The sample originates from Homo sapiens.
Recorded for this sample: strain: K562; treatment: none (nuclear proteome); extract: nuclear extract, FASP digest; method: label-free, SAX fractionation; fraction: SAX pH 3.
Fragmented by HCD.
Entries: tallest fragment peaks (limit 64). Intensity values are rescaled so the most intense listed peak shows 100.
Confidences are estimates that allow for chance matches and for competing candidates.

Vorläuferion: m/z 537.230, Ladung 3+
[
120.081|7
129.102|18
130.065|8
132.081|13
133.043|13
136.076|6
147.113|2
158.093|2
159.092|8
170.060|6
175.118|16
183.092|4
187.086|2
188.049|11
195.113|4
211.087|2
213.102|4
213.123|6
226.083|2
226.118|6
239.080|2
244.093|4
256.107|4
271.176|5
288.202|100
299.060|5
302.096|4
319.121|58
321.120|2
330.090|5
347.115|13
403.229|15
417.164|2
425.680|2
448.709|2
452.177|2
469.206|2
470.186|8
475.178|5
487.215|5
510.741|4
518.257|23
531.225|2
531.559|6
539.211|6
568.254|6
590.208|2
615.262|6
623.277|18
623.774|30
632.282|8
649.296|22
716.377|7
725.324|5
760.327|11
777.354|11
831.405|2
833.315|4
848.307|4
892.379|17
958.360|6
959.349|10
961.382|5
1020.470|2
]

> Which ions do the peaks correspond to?
y1 +R (175.118), y2 +L (288.202), y3 +D (403.229), y4 +D (518.257), y5 +M (649.296), y6 +Q (777.354), y7 +D (892.379), y8 +K (1020.470), y8^2 (510.741), y9^2 +D (568.254), y10^2 +Q (632.282), y11^2 +W (725.324), b2 +C(+57.02)W (347.115), b3 +Q (475.178), b4 +D (590.208), b6 +KD (833.315), b6^2 (417.164), b7 +Q (961.382), y1-NH3 (158.093), y2-NH3 (271.176), y6-NH3 (760.327), y10-H2O^2 (623.277), y10-NH3^2 (623.774), a1 (133.043), a2 (319.121), p-H2O^3 (531.225), p-NH3^3 (531.559), QD internal (244.093), QDKD internal (487.215), Imm-W (159.092)

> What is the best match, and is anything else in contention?
1. C(+57.02)WQDKDQMDDLR	almost certain

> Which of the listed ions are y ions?
y1, y2, y3, y4, y5, y6, y7, y8, y9, y10 and y11.

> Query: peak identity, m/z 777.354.
Ion y6 is the peak at m/z 777.354: the last 6 residues (QMDDLR), charge 1+.

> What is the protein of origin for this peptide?
Ubiquitin-conjugating enzyme E2 T (UBE2T, Q9NPD8), residues 24 to 35.